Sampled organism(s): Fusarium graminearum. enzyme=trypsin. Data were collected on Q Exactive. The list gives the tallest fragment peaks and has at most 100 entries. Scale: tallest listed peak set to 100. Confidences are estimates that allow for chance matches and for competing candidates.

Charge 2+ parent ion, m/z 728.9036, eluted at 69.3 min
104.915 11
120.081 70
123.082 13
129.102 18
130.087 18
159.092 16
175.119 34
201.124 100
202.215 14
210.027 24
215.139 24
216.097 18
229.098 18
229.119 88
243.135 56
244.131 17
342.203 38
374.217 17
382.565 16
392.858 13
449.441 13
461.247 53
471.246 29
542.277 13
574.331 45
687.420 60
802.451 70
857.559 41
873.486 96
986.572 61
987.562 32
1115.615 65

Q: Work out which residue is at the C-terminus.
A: It is arginine (R).

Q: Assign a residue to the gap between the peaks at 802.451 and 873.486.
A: The residue matching the gap of 71.035 is alanine (A), residue mass 71.037.

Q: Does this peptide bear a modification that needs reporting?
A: Nope.

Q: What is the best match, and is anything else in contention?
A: DILELADLLSAQR
Reliability: very high, 99%

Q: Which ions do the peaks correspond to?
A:
| m/z | ion |
|---|---|
| 175.119 | y1 |
| 201.124 | a2 |
| 215.139 | internal LE-CO |
| 229.119 | b2 |
| 243.135 | internal LE |
| 342.203 | b3 |
| 374.217 | y3 |
| 461.247 | y4 |
| 471.246 | b4 |
| 574.331 | y5 |
| 687.420 | y6 |
| 802.451 | y7 |
| 873.486 | y8 |
| 986.572 | y9 |
| 1115.615 | y10 |

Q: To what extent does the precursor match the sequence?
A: The computed m/z is 728.9039; the error is therefore -0.5 ppm.

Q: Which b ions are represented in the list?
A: b2, b3 and b4.